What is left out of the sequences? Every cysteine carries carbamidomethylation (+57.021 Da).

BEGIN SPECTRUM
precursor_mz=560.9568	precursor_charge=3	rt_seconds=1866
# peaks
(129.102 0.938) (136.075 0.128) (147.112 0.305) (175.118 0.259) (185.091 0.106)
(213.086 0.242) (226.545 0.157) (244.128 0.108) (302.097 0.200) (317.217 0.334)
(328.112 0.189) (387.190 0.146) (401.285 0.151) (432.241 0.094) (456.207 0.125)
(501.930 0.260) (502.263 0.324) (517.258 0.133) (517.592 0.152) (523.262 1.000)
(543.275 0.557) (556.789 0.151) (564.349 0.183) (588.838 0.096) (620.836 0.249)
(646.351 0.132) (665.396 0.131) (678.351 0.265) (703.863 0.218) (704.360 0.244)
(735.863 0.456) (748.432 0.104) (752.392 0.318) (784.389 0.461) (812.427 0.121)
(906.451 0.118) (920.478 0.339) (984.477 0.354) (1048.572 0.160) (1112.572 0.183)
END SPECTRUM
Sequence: IPDDKKGDM[Oxidation]TYILR
Assignment confidence: confident
Intensity explained: 59%
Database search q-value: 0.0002
Protein's organism: Fervidobacterium pennivorans
Measured neutral mass: 1679.849 Da
Fragment assignments: immonium Y 136.075, y1 175.118, PDD internal 328.112, y3 401.285, PDDK internal 456.207, y13^3 523.262, y9^2 556.789, y4 564.349, y10-CH4SO^2 588.838, y10^2 620.836, y11-CH4SO^2 646.351, y5 665.396, y11^2 678.351, y12-CH4SO^2 703.863, y12-CH4SO^2 isotope 704.360, y12^2 735.863, y6-CH4SO 748.432, y13-CH4SO^2 752.392, y13^2 784.389, y6 812.427, y8-CH4SO 920.478, y8 984.477, y9-CH4SO 1048.572, y9 1112.572

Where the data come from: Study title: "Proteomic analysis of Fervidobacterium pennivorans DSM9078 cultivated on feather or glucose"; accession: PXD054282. The sample was obtained from Fervidobacterium pennivorans DSM 9078. Sample details: strain: DSM 9078; genome: CP003260. The proteins had been digested by trypsin. Spectra from Orbitrap Exploris 480.